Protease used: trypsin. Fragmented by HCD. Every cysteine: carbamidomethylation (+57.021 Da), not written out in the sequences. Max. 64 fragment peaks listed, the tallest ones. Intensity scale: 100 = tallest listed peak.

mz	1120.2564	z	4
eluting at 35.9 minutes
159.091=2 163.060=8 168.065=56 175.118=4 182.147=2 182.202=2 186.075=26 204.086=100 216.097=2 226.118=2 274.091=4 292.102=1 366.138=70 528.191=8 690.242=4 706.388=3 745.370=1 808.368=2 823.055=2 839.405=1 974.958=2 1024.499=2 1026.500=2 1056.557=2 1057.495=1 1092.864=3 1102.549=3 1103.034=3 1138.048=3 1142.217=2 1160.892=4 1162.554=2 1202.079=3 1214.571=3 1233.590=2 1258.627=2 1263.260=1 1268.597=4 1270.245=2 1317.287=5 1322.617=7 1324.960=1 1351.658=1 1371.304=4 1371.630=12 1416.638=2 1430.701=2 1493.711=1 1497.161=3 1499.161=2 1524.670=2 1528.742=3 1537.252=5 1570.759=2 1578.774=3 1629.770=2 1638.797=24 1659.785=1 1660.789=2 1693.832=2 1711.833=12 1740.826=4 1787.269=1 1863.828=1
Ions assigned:
mz,ion
175.118,y1
706.388,y6
745.370,y13^2
974.958,y17^2
1024.499,y18^2
1102.549,y20^2
1138.048,y21^2
1202.079,y22^2
1258.627,y23^2
839.405,y23^3
1351.658,y24^2
1430.701,y26^2
1056.557,y9-17
168.065,HexNAc-2H2O
186.075,HexNAc-H2O
204.086,HexNAc
366.138,HexHexNAc
528.191,Hex2HexNAc
1092.864,Y1^3
1214.571,Y3^3
1268.597,Y4^3
1322.617,Y5^3
1537.252,Y0^2
1638.797,Y1^2
1711.833,Y1+Fuc^2
226.118,internal QP
159.091,imm(W)
Top candidate: VNGTWLQAGVVSWGEGCAQPNRPGIYTR with an N-glycan of about 1403 Da, composition not settled, taking the precursor as the M+1 isotope peak (strong, 90%)
Precursor neutral mass: 4476.996 Da